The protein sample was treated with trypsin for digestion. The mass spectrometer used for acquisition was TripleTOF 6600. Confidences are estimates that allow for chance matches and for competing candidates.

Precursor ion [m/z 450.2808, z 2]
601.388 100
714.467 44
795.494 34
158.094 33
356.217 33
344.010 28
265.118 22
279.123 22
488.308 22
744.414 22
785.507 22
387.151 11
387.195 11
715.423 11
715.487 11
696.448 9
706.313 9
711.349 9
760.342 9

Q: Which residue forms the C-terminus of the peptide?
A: K, that is, lysine.

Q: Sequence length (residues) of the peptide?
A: The peptide has 8 residues.

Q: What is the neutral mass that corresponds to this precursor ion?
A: Mass (neutral) 898.547 Da, computed as (m/z − 1.00728) × 2.

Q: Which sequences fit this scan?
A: NALLELVK 99%

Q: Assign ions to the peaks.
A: 158.094 (a2) | 356.217 (int(LLE)) | 488.308 (y4) | 601.388 (y5) | 714.467 (y6) | 785.507 (y7)